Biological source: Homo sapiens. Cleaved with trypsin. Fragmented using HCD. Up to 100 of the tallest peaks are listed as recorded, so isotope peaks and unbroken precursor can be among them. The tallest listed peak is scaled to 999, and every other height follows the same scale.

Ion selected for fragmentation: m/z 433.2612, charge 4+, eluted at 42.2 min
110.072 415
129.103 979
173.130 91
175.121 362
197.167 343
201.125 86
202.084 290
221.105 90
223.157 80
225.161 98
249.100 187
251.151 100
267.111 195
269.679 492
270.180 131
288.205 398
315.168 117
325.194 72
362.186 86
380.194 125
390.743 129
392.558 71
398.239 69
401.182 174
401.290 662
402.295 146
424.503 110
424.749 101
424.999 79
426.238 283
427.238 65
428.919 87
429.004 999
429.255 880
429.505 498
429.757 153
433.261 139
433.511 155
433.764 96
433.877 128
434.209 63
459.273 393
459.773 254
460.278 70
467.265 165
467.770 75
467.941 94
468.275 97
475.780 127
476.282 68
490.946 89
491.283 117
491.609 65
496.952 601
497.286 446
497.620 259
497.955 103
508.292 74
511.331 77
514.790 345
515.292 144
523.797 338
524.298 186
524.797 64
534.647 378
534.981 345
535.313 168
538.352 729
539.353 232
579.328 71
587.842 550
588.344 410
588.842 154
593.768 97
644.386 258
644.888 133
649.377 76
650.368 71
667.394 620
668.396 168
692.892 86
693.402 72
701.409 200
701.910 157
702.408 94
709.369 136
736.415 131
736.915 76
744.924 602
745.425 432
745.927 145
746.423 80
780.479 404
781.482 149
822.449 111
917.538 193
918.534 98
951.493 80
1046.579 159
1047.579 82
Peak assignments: 175.121 [y1 +R], 288.205 [y2 +L], 401.290 [y3 +L], 538.352 [y4 +H], 269.679 [y4++], 667.394 [y5 +E], 780.479 [y6 +L], 390.743 [y6++], 917.538 [y7 +H], 459.273 [y7++], 1046.579 [y8 +E], 523.797 [y8++], 587.842 [y9++ +K], 644.386 [y10++ +I], 701.409 [y11++ +N], 467.941 [y11+++], 744.924 [y12++ +S], 496.952 [y12+++], 534.647 [y13+++ +I], 475.780 [b8++], 649.377 [y5-H2O], 650.368 [y5-NH3], 325.194 [y5-H2O++], 514.790 [y8-H2O++], 579.328 [y9-NH3++], 692.892 [y11-NH3++], 736.415 [y12-NH3++], 225.161 [b2-NH3], 426.238 [b4-NH3], 398.239 [b7-H2O++], 467.265 [b8-NH3++], 429.004 [prec-NH3++++], 433.261 [prec++++], 173.130 [IS-CO internal], 201.125 [IS internal], 202.084 [SN internal], 223.157 [HL-CO internal], 249.100 [EH-H2O internal], 251.151 [HL internal], 267.111 [EH internal], 315.168 [ISN internal], 362.186 [EHL-H2O internal], 380.194 [EHL internal], 508.292 [IKEH internal], 110.072 [Imm-H], 270.180 [y4++ iso1], 402.295 [y3 iso1], 427.238 [b4-NH3 iso1], 429.255 [prec-NH3++++ iso1], 429.505 [prec-NH3++++ iso2], 429.757 [prec-NH3++++ iso3], 433.511 [prec++++ iso1], 433.764 [prec++++ iso2], 459.773 [y7++ iso1], 460.278 [y7++ iso2], 467.770 [b8-NH3++ iso1], 468.275 [y11+++ iso1], 476.282 [b8++ iso1], 497.286 [y12+++ iso1], 497.620 [y12+++ iso2], 497.955 [y12+++ iso3], 515.292 [y8-H2O++ iso1], 524.298 [y8++ iso1], 524.797 [y8++ iso2], 534.981 [y13+++ iso1], 535.313 [y13+++ iso2], 539.353 [y4 iso1], 588.344 [y9++ iso1], 588.842 [y9++ iso2], 644.888 [y10++ iso1], 668.396 [y5 iso1], 701.910 [y11++ iso1], 702.408 [y11++ iso2], 736.915 [y12-NH3++ iso1], 745.425 [y12++ iso1], 745.927 [y12++ iso2], 746.423 [y12++ iso3], 781.482 [y6 iso1], 918.534 [y7 iso1], 1047.579 [y8 iso1]
Rank 1: KISNIKEHLEHLLR
Estimated confidence: 99%
Modified residues: none
Formula: C77H132N24O21
Calculated mass: 1728.9999 Da
Explained intensity: 86%
Bonds covered: 13 of 13